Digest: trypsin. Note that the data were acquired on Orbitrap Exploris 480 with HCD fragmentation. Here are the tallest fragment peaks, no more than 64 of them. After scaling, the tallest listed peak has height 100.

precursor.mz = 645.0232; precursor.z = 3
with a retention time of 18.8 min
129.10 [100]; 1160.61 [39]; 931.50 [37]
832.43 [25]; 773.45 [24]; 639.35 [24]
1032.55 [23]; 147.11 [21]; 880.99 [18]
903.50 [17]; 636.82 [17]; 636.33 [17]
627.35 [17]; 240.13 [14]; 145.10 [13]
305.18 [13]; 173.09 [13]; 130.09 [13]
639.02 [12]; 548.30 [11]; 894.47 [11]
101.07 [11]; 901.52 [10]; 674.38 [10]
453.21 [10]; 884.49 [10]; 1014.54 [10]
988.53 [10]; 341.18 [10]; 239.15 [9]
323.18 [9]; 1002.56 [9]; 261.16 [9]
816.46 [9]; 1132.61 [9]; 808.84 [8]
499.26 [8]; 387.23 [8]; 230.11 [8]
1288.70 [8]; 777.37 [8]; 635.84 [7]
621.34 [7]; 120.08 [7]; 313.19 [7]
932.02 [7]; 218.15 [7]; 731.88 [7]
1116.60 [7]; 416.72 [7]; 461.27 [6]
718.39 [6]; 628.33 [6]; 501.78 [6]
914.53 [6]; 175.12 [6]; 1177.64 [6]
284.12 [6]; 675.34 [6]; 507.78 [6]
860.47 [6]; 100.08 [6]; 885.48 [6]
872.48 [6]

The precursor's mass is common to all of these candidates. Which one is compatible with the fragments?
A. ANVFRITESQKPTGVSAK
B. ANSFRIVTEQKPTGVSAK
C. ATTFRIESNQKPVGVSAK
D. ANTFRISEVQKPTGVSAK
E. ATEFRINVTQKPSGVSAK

E
Series b and y, matched ions: 7 for A, 5 for B, 7 for C, 5 for D and 21 for E.

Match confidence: 99%
Peak assignments: 101.07 Q immonium | 120.08 F immonium | 129.10 y(1)-18 | 130.09 y(1)-17 | 145.10 a(2) | 147.11 y(1) | 173.09 b(2) | 218.15 y(2) | 230.11 internal TQ | 284.12 b(3)-18 | 305.18 y(3) | 313.19 internal KPS | 323.18 y(7)^2+ | 341.18 internal PSGV | 387.23 y(8)^2+ | 416.72 b(7)^2+ | 461.27 y(5) | 501.78 y(10)^2+ | 507.78 b(9)-18^2+ | 548.30 y(6) | 621.34 y(17)^3+ | 627.35 y(7)-18 | 628.33 y(7)-17 | 639.02 prec-18^3+ | 639.35 prec-17^3+ | 718.39 b(6) | 773.45 y(8) | 816.46 y(15)^2+ | 832.43 b(7) | 872.48 y(16)-17^2+ | 880.99 y(16)^2+ | 884.49 y(9)-17 | 901.52 y(9) | 903.50 a(8) | 931.50 b(8) | 1002.56 y(10) | 1014.54 b(9)-18 | 1032.55 b(9) | 1132.61 a(10) | 1160.61 b(10) | 1288.70 b(11)